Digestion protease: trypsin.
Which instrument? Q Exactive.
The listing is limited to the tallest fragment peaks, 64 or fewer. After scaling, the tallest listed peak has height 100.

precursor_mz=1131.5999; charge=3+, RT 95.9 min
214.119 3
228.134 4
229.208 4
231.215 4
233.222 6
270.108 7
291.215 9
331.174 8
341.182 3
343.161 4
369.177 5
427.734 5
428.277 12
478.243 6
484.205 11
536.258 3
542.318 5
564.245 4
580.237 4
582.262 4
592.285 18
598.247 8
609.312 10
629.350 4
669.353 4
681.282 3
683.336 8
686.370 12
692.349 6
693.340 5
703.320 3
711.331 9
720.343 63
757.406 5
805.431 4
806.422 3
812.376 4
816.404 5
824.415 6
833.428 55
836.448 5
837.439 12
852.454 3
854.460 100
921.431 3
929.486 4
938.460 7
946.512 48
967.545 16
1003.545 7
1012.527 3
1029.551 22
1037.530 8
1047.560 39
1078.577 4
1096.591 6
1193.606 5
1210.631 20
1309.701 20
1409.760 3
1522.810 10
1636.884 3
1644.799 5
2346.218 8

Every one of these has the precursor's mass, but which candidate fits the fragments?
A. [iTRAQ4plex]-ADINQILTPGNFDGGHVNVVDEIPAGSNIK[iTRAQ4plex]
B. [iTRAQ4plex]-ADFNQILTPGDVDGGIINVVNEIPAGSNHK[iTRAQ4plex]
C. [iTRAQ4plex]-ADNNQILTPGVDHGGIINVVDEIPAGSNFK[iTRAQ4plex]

B: [iTRAQ4plex]-ADFNQILTPGDVDGGIINVVNEIPAGSNHK[iTRAQ4plex]. The number of matched b and y ions is 3 for A, 22 for B and 2 for C.

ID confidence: confident
Fragment ions:
- y7+, 854.460
- b5+, 720.343
- b6+, 833.428
- b7+, 946.512
- b8+, 1047.560
- b8-H2O+, 1029.551
- y11+, 1309.701
- y10+, 1210.631
- b4+, 592.285
- y8+, 967.545
- y7-NH3+, 837.439
- y2+, 428.277
- y5+, 686.370
- internal PGDVD, 484.205
- y13+, 1522.810
- y1+, 291.215
- b2+, 331.174
- y22+, 2346.218
- internal PGD, 270.108
- a5+, 692.349
- b3+, 478.243
- y9+, 1096.591
- y6+, 757.406
- y7++, 427.734
- y10-NH3+, 1193.606
- internal PGDV, 369.177
- b6-NH3+, 816.404
- y3+, 542.318
- b15+, 1644.799
- y7-H2O+, 836.448
- internal IN, 228.134
- internal VNE, 343.161
- b7-NH3+, 929.486
- a6+, 805.431
- y4+, 629.350
- y9-H2O+, 1078.577
- internal NV, 214.119
- b5-NH3+, 703.320